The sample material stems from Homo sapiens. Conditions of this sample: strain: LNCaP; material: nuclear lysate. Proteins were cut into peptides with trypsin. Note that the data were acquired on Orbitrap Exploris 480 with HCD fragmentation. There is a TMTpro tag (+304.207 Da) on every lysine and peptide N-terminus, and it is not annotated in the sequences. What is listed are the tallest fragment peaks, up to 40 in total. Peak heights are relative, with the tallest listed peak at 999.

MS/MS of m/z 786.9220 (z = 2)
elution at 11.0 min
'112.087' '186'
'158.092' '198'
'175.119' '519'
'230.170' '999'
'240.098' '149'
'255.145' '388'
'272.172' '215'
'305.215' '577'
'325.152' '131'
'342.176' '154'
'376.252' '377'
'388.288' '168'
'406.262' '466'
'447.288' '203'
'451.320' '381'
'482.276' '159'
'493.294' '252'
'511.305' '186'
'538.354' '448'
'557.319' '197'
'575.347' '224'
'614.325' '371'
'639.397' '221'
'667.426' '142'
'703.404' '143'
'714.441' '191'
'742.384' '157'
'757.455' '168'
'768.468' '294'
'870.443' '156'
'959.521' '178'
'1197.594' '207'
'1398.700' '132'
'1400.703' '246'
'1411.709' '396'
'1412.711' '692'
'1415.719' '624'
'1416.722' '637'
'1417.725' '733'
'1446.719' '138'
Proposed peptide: AAQQQQPSASPR (confidence 99%)
PTMs: only the fixed ones
Molecular formula: C59[13C]7H110N20[15N]2O22
Precursor mass error: -2.9 ppm
Intensity explained: 34%
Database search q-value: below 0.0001
Source protein: Protein polybromo-1 (PBRM1, Q86U86)
Measured neutral mass: 1571.829 Da
Assignments:
'112.087' '186' [R-NH3 immonium]
'158.092' '198' [y1-NH3]
'175.119' '519' [y1]
'230.170' '999' [unknown]
'240.098' '149' [unknown]
'255.145' '388' [y2-NH3]
'272.172' '215' [y2]
'305.215' '577' [cleaved tag]
'325.152' '131' [unknown]
'342.176' '154' [y3-NH3]
'376.252' '377' [b1]
'388.288' '168' [unknown]
'406.262' '466' [unknown]
'447.288' '203' [b2]
'451.320' '381' [unknown]
'482.276' '159' [unknown]
'493.294' '252' [unknown]
'511.305' '186' [unknown]
'538.354' '448' [unknown]
'557.319' '197' [unknown]
'575.347' '224' [b3]
'614.325' '371' [y6]
'639.397' '221' [unknown]
'667.426' '142' [unknown]
'703.404' '143' [b4]
'714.441' '191' [unknown]
'742.384' '157' [y7]
'757.455' '168' [unknown]
'768.468' '294' [unknown]
'870.443' '156' [y8]
'959.521' '178' [b6]
'1197.594' '207' [y11]
'1398.700' '132' [unknown]
'1400.703' '246' [unknown]
'1411.709' '396' [unknown]
'1412.711' '692' [unknown]
'1415.719' '624' [unknown]
'1416.722' '637' [unknown]
'1417.725' '733' [unknown]
'1446.719' '138' [unknown]